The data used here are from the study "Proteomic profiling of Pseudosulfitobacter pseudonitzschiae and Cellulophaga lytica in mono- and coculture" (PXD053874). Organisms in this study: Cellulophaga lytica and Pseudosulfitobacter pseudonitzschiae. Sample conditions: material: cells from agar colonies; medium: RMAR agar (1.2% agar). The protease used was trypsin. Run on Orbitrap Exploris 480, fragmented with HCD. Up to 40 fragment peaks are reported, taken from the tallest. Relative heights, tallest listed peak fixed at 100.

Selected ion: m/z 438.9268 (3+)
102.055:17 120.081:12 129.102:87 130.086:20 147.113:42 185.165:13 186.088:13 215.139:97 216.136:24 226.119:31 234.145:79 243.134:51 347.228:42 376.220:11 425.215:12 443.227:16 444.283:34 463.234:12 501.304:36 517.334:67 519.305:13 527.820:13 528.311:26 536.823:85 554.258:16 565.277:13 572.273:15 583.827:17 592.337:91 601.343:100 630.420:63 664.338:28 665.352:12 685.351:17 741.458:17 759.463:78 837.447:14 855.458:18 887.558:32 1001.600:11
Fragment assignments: 147.113 = y1, 234.145 = y2, 347.228 = y3, 517.334 = y5, 630.420 = y6, 759.463 = y7, 887.558 = y8, 444.283 = y8 2+, 1001.600 = y9, 501.304 = y9 2+, 536.823 = y10 2+, 601.343 = y11 2+, 243.134 = b2, 685.351 = b6, 855.458 = b8, 129.102 = y1-H2O, 130.086 = y1-NH3, 216.136 = y2-H2O, 741.458 = y7-H2O, 527.820 = y10-H2O 2+, 528.311 = y10-NH3 2+, 592.337 = y11-H2O 2+, 837.447 = b8-H2O, 215.139 = a2, 186.088 = internal AN, 443.227 = internal EANK, 102.055 = Imm-E
Candidates:
- IEANKELGLLSK (confidence 0.99)
Molecular formula: C58H103N15O19
Monoisotopic mass: 1313.7555 Da
Bonds covered: 11 of 11
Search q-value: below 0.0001
Taxon: Cellulophaga lytica
Measured neutral mass: 1313.759 Da
Order not shown by the fragments: none